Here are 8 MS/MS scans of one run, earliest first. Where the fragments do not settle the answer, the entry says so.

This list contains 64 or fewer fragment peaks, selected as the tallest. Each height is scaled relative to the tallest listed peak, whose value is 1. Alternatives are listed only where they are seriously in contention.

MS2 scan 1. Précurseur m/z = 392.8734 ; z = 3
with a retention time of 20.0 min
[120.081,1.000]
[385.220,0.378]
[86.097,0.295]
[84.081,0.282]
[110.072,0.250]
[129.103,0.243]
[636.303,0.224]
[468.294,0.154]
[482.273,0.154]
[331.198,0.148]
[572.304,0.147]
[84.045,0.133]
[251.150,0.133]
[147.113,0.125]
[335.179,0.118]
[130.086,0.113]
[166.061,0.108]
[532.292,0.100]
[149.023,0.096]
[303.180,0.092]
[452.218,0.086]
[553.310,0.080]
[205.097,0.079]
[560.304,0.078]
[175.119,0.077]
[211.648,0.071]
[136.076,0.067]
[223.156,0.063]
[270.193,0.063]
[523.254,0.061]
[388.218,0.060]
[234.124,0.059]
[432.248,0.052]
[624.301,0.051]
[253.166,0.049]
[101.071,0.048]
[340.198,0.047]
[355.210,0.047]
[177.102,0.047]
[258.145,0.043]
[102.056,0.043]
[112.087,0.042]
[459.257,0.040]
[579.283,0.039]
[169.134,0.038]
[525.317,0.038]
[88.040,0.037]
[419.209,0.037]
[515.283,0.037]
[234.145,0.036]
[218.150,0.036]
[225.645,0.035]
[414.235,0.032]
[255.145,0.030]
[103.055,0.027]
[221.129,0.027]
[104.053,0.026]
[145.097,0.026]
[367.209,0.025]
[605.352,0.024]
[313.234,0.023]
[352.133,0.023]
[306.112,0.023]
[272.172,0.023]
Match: RLDPATASM(ox)AK (confident, 99%)
Fragment assignments:
[120.081,1.000] = unknown
[385.220,0.378] = b3
[86.097,0.295] = Imm-L/I
[84.081,0.282] = Imm-K-NH3
[110.072,0.250] = unknown
[129.103,0.243] = y1-H2O
[636.303,0.224] = unknown
[468.294,0.154] = unknown
[482.273,0.154] = b4
[331.198,0.148] = unknown
[572.304,0.147] = unknown
[84.045,0.133] = unknown
[251.150,0.133] = unknown
[147.113,0.125] = y1
[335.179,0.118] = unknown
[130.086,0.113] = y1-NH3
[166.061,0.108] = unknown
[532.292,0.100] = unknown
[149.023,0.096] = unknown
[303.180,0.092] = unknown
[452.218,0.086] = y4
[553.310,0.080] = b5
[205.097,0.079] = unknown
[560.304,0.078] = y6-CH4SO
[175.119,0.077] = unknown
[211.648,0.071] = unknown
[136.076,0.067] = unknown
[223.156,0.063] = unknown
[270.193,0.063] = b2
[523.254,0.061] = y5
[388.218,0.060] = y4-CH4SO
[234.124,0.059] = unknown
[432.248,0.052] = unknown
[624.301,0.051] = y6
[253.166,0.049] = b2-NH3
[101.071,0.048] = unknown
[340.198,0.047] = unknown
[355.210,0.047] = unknown
[177.102,0.047] = unknown
[258.145,0.043] = unknown
[102.056,0.043] = unknown
[112.087,0.042] = Imm-R-NH3
[459.257,0.040] = y5-CH4SO
[579.283,0.039] = unknown
[169.134,0.038] = unknown
[525.317,0.038] = a5
[88.040,0.037] = Imm-D
[419.209,0.037] = unknown
[515.283,0.037] = unknown
[234.145,0.036] = unknown
[218.150,0.036] = y2
[225.645,0.035] = unknown
[414.235,0.032] = unknown
[255.145,0.030] = unknown
[103.055,0.027] = unknown
[221.129,0.027] = unknown
[104.053,0.026] = Imm-M
[145.097,0.026] = unknown
[367.209,0.025] = b3-H2O
[605.352,0.024] = unknown
[313.234,0.023] = unknown
[352.133,0.023] = unknown
[306.112,0.023] = internal ASM(ox)
[272.172,0.023] = unknown

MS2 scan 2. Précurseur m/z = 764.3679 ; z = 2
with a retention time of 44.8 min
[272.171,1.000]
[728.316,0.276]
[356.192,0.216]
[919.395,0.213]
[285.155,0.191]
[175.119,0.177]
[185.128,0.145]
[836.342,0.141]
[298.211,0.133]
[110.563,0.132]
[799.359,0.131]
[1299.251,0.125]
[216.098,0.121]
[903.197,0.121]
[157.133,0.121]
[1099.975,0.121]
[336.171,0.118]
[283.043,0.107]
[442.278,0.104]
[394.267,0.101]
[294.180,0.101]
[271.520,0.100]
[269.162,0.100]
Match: ALLSSQEAPEDDPR (probable, 90%)
Fragment assignments:
[272.171,1.000] = y2
[728.316,0.276] = y6
[356.192,0.216] = unknown
[919.395,0.213] = unknown
[285.155,0.191] = unknown
[175.119,0.177] = y1
[185.128,0.145] = b2
[836.342,0.141] = unknown
[298.211,0.133] = b3
[110.563,0.132] = unknown
[799.359,0.131] = y7
[1299.251,0.125] = unknown
[216.098,0.121] = internal SQ
[903.197,0.121] = unknown
[157.133,0.121] = a2
[1099.975,0.121] = unknown
[336.171,0.118] = unknown
[283.043,0.107] = unknown
[442.278,0.104] = unknown
[394.267,0.101] = unknown
[294.180,0.101] = unknown
[271.520,0.100] = unknown
[269.162,0.100] = unknown

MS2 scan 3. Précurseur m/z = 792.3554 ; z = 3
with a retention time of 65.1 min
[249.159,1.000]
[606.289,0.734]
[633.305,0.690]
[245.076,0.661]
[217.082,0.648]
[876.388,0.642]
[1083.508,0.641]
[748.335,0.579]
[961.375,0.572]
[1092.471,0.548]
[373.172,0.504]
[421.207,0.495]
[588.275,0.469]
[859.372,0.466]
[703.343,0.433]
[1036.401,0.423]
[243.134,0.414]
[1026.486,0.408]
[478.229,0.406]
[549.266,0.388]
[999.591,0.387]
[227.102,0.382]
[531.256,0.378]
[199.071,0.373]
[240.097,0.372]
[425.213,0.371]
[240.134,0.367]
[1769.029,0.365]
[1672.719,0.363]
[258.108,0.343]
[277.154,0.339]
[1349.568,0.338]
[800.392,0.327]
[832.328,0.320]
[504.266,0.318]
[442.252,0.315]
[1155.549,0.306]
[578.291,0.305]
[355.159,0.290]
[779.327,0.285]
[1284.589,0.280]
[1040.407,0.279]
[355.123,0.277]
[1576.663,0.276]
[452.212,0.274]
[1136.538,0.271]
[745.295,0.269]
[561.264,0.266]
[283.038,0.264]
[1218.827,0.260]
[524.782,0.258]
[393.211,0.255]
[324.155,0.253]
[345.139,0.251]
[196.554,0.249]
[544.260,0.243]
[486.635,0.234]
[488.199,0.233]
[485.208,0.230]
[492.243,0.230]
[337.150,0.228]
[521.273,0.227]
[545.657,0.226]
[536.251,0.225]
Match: LYGSAGGPPPEGAESEQDEKDEL (confident, 99%)
Fragment assignments:
[249.159,1.000] = a2
[606.289,0.734] = b7
[633.305,0.690] = y5
[245.076,0.661] = internal DE
[217.082,0.648] = internal ES
[876.388,0.642] = y7
[1083.508,0.641] = b12
[748.335,0.579] = y6
[961.375,0.572] = unknown
[1092.471,0.548] = y9
[373.172,0.504] = internal DEK
[421.207,0.495] = b4
[588.275,0.469] = b7-H2O
[859.372,0.466] = y7-NH3
[703.343,0.433] = b8
[1036.401,0.423] = unknown
[243.134,0.414] = y2-H2O
[1026.486,0.408] = b11
[478.229,0.406] = internal PPPEG
[549.266,0.388] = b6
[999.591,0.387] = unknown
[227.102,0.382] = internal PE
[531.256,0.378] = b6-H2O
[199.071,0.373] = internal ES-H2O
[240.097,0.372] = internal EQ-H2O
[425.213,0.371] = unknown
[240.134,0.367] = unknown
[1769.029,0.365] = unknown
[1672.719,0.363] = y15
[258.108,0.343] = internal EQ
[277.154,0.339] = b2
[1349.568,0.338] = y12
[800.392,0.327] = b9
[832.328,0.320] = unknown
[504.266,0.318] = y4
[442.252,0.315] = unknown
[1155.549,0.306] = unknown
[578.291,0.305] = a7
[355.159,0.290] = internal PEGA
[779.327,0.285] = y14-H2O++
[1284.589,0.280] = unknown
[1040.407,0.279] = unknown
[355.123,0.277] = unknown
[1576.663,0.276] = unknown
[452.212,0.274] = internal PPEGA
[1136.538,0.271] = b13-H2O
[745.295,0.269] = unknown
[561.264,0.266] = unknown
[283.038,0.264] = unknown
[1218.827,0.260] = unknown
[524.782,0.258] = unknown
[393.211,0.255] = a4
[324.155,0.253] = internal PPE
[345.139,0.251] = internal SEQ
[196.554,0.249] = unknown
[544.260,0.243] = unknown
[486.635,0.234] = unknown
[488.199,0.233] = internal DEKD
[485.208,0.230] = unknown
[492.243,0.230] = b5
[337.150,0.228] = unknown
[521.273,0.227] = a6
[545.657,0.226] = unknown
[536.251,0.225] = unknown

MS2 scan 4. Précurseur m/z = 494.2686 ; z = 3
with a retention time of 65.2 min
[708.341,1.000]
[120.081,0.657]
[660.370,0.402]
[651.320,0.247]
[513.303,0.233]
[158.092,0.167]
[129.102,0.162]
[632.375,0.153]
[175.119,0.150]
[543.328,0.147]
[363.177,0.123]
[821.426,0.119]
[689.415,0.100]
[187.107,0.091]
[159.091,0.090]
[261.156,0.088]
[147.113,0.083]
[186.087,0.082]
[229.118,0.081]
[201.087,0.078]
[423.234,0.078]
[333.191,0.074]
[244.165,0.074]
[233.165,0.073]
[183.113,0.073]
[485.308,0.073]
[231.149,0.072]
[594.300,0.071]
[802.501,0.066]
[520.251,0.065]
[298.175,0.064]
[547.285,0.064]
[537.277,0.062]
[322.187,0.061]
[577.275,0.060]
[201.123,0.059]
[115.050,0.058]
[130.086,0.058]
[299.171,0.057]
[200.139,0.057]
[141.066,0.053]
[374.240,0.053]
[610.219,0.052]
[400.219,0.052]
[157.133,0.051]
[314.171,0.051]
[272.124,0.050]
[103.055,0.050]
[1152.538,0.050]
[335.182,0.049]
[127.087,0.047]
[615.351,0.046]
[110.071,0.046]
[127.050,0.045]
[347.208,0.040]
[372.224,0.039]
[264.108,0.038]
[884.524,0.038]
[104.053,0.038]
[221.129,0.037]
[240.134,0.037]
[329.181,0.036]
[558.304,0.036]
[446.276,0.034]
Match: KAEAIFIGGGNTFR (confident, 99%)
Fragment assignments:
[708.341,1.000] = y7
[120.081,0.657] = Imm-F
[660.370,0.402] = b6
[651.320,0.247] = y6
[513.303,0.233] = b5
[158.092,0.167] = y1-NH3
[129.102,0.162] = unknown
[632.375,0.153] = a6
[175.119,0.150] = y1
[543.328,0.147] = unknown
[363.177,0.123] = unknown
[821.426,0.119] = y8
[689.415,0.100] = unknown
[187.107,0.091] = unknown
[159.091,0.090] = unknown
[261.156,0.088] = unknown
[147.113,0.083] = unknown
[186.087,0.082] = unknown
[229.118,0.081] = unknown
[201.087,0.078] = internal AE
[423.234,0.078] = y3
[333.191,0.074] = unknown
[244.165,0.074] = unknown
[233.165,0.073] = unknown
[183.113,0.073] = b2-NH3
[485.308,0.073] = a5
[231.149,0.072] = unknown
[594.300,0.071] = y5
[802.501,0.066] = unknown
[520.251,0.065] = y4-NH3
[298.175,0.064] = unknown
[547.285,0.064] = unknown
[537.277,0.062] = y4
[322.187,0.061] = y2
[577.275,0.060] = y5-NH3
[201.123,0.059] = unknown
[115.050,0.058] = internal GG
[130.086,0.058] = unknown
[299.171,0.057] = unknown
[200.139,0.057] = b2
[141.066,0.053] = unknown
[374.240,0.053] = unknown
[610.219,0.052] = unknown
[400.219,0.052] = b4
[157.133,0.051] = unknown
[314.171,0.051] = internal EAI
[272.124,0.050] = internal AEA
[103.055,0.050] = unknown
[1152.538,0.050] = unknown
[335.182,0.049] = unknown
[127.087,0.047] = unknown
[615.351,0.046] = unknown
[110.071,0.046] = unknown
[127.050,0.045] = unknown
[347.208,0.040] = unknown
[372.224,0.039] = a4
[264.108,0.038] = unknown
[884.524,0.038] = unknown
[104.053,0.038] = unknown
[221.129,0.037] = unknown
[240.134,0.037] = unknown
[329.181,0.036] = b3
[558.304,0.036] = unknown
[446.276,0.034] = unknown

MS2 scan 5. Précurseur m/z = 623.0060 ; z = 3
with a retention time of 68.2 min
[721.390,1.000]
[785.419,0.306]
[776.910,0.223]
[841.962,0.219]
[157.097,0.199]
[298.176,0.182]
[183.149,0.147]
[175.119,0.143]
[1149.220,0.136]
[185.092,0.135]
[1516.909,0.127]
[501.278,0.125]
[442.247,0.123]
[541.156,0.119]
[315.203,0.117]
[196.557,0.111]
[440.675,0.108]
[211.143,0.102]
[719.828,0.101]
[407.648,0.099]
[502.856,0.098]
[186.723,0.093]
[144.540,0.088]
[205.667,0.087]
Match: SPLQPLTEAETQQLRR (probable, 90%)
Fragment assignments:
[721.390,1.000] = y12++
[785.419,0.306] = y13++
[776.910,0.223] = y13-NH3++
[841.962,0.219] = y14++
[157.097,0.199] = a2
[298.176,0.182] = b3
[183.149,0.147] = internal PL-CO
[175.119,0.143] = y1
[1149.220,0.136] = unknown
[185.092,0.135] = b2
[1516.909,0.127] = unknown
[501.278,0.125] = y8++
[442.247,0.123] = unknown
[541.156,0.119] = unknown
[315.203,0.117] = unknown
[196.557,0.111] = unknown
[440.675,0.108] = unknown
[211.143,0.102] = internal PL
[719.828,0.101] = unknown
[407.648,0.099] = unknown
[502.856,0.098] = unknown
[186.723,0.093] = unknown
[144.540,0.088] = unknown
[205.667,0.087] = unknown

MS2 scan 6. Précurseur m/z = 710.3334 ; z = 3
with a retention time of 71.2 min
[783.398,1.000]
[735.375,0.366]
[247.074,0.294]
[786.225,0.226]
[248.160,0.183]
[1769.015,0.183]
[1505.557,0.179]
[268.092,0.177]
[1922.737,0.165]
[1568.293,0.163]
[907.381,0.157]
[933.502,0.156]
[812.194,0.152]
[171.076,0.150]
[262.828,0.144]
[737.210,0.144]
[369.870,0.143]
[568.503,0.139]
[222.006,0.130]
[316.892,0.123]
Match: MDSTEPPYSQARFEEITK (possible, 60%)
Fragment assignments:
[783.398,1.000] = y13++
[735.375,0.366] = unknown
[247.074,0.294] = b2
[786.225,0.226] = unknown
[248.160,0.183] = y2
[1769.015,0.183] = unknown
[1505.557,0.179] = unknown
[268.092,0.177] = unknown
[1922.737,0.165] = unknown
[1568.293,0.163] = unknown
[907.381,0.157] = unknown
[933.502,0.156] = unknown
[812.194,0.152] = unknown
[171.076,0.150] = unknown
[262.828,0.144] = unknown
[737.210,0.144] = unknown
[369.870,0.143] = unknown
[568.503,0.139] = unknown
[222.006,0.130] = unknown
[316.892,0.123] = unknown

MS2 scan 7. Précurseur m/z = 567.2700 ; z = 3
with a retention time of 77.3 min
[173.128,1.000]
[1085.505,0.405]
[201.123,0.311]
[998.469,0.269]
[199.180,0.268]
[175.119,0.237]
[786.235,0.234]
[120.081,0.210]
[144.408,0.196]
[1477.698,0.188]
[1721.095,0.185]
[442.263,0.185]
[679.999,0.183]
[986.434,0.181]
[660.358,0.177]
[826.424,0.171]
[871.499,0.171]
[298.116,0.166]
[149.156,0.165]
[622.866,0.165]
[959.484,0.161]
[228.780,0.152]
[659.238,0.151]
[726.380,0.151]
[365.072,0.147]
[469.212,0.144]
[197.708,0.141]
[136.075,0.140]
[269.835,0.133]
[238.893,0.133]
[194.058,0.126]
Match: SLEDAVSGDTSGMFKR (probable, 90%)
Fragment assignments:
[173.128,1.000] = a2
[1085.505,0.405] = y10
[201.123,0.311] = b2
[998.469,0.269] = y9
[199.180,0.268] = unknown
[175.119,0.237] = y1
[786.235,0.234] = unknown
[120.081,0.210] = Imm-F
[144.408,0.196] = unknown
[1477.698,0.188] = unknown
[1721.095,0.185] = unknown
[442.263,0.185] = unknown
[679.999,0.183] = unknown
[986.434,0.181] = unknown
[660.358,0.177] = unknown
[826.424,0.171] = y7
[871.499,0.171] = unknown
[298.116,0.166] = unknown
[149.156,0.165] = unknown
[622.866,0.165] = unknown
[959.484,0.161] = unknown
[228.780,0.152] = unknown
[659.238,0.151] = unknown
[726.380,0.151] = unknown
[365.072,0.147] = unknown
[469.212,0.144] = unknown
[197.708,0.141] = unknown
[136.075,0.140] = unknown
[269.835,0.133] = unknown
[238.893,0.133] = unknown
[194.058,0.126] = unknown

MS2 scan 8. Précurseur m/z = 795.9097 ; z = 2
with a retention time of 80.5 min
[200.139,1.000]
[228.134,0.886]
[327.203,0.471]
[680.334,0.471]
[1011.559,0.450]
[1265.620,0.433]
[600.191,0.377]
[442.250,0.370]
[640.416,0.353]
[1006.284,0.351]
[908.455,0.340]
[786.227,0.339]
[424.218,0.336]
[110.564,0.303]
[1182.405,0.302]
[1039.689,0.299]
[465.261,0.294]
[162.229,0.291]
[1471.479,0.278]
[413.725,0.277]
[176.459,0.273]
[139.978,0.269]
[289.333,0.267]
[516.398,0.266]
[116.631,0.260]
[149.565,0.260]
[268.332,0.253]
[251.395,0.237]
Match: NLVELNDINQQYK (probable, 90%)
Fragment assignments:
[200.139,1.000] = a2
[228.134,0.886] = b2
[327.203,0.471] = b3
[680.334,0.471] = y5
[1011.559,0.450] = unknown
[1265.620,0.433] = unknown
[600.191,0.377] = unknown
[442.250,0.370] = unknown
[640.416,0.353] = unknown
[1006.284,0.351] = unknown
[908.455,0.340] = y7
[786.227,0.339] = unknown
[424.218,0.336] = unknown
[110.564,0.303] = unknown
[1182.405,0.302] = unknown
[1039.689,0.299] = unknown
[465.261,0.294] = unknown
[162.229,0.291] = unknown
[1471.479,0.278] = unknown
[413.725,0.277] = unknown
[176.459,0.273] = unknown
[139.978,0.269] = unknown
[289.333,0.267] = unknown
[516.398,0.266] = unknown
[116.631,0.260] = unknown
[149.565,0.260] = unknown
[268.332,0.253] = unknown
[251.395,0.237] = unknown

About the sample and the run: Derived from Sparus aurata. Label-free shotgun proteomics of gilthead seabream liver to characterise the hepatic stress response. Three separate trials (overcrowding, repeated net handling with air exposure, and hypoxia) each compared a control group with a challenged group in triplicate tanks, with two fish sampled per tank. Experimental condition: material: liver; trial: overcrowding; time: 54 days. The proteins underwent trypsin digestion. Spectrometer: Q Exactive.